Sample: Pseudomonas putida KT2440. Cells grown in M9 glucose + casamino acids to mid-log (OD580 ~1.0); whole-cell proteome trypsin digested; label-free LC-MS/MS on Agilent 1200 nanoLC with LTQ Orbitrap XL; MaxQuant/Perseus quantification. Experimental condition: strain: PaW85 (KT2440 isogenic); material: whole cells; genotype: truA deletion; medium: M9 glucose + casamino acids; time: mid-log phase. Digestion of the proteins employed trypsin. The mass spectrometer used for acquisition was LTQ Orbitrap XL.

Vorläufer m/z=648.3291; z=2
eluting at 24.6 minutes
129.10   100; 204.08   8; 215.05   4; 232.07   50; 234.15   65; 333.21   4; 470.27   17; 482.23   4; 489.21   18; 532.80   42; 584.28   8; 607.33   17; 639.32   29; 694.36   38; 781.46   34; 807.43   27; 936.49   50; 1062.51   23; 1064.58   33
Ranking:
#1 AC[+57.0215]KEISHHVSK - 99%
Mods: carbamidomethylation on C2
Chemical formula: C54H90N18O17S
Monoisotopic mass: 1294.6452 Da
Precursor mass error: -1.2 ppm
Explained intensity: 87%
Cleavages seen: 8 of 10
Species: Pseudomonas putida
Labelled peaks:
m/z 129.10: y1-H2O
m/z 234.15: y2
m/z 232.07: b2
m/z 936.49: y8
m/z 532.80: y9²⁺
m/z 694.36: y6
m/z 1064.58: y9
m/z 639.32: prec-H2O²⁺
m/z 1062.51: b9
m/z 489.21: b4
m/z 470.27: y4
m/z 607.33: y5
m/z 204.08: a2
m/z 482.23: b8²⁺
m/z 333.21: y3